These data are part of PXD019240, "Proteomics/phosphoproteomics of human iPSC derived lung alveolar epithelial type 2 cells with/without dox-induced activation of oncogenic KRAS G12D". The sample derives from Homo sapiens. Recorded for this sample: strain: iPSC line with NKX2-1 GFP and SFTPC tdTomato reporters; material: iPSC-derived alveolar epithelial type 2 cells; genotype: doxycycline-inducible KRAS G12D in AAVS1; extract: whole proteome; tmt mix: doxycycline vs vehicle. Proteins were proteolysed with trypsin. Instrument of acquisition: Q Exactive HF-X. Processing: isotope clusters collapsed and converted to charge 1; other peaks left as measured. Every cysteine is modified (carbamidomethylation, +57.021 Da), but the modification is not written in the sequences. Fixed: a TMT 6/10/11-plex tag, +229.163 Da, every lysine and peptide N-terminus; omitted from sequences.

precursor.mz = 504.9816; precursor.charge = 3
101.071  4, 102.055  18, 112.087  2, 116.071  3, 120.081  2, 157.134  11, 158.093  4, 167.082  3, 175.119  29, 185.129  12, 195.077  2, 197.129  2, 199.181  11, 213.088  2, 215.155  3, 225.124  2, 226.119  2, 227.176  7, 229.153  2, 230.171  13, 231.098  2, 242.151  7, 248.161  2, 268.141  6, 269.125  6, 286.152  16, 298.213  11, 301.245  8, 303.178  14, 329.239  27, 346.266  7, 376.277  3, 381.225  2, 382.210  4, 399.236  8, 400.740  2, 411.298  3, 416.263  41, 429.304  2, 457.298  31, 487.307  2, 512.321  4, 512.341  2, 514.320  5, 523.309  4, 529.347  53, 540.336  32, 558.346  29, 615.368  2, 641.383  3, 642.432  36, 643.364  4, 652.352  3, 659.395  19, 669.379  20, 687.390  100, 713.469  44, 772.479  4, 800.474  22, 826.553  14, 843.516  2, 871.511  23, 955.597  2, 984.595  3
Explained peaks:
101.071 imm Q
102.055 imm E
112.087 imm R-NH3
157.134 internal-IA-CO
158.093 y1-NH3
175.119 y1
185.129 internal-IA
199.181 internal-LL-CO
213.088 internal-TE-H2O
227.176 internal-LL
230.171 cleaved tag
231.098 internal-TE
242.151 internal-LQ
286.152 y2-NH3
298.213 internal-IAL
301.245 a1
303.178 y2
329.239 b1
399.236 y3-NH3
411.298 internal-IALL
416.263 y3
429.304 a2
457.298 b2
512.321 y4-NH3
529.347 y4
540.336 b3-H2O
558.346 b3
642.432 y5
659.395 a4
669.379 b4-H2O
687.390 b4
713.469 y6
772.479 a5
800.474 b5
826.553 y7
843.516 a6
871.511 b6
955.597 y8
984.595 b7
Hits:
- VQTEIALLLQR: 99%
Chemical formula: C65[13C]4H122N17[15N]O19
Mass error: -0.6 ppm
Matched intensity: 90%
Cleavages seen: 10 of 10
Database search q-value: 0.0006
Protein match: Mitogen-activated protein kinase kinase kinase 7 (MAP3K7, O43318)
Species: Homo sapiens
Residues the ladder does not order: none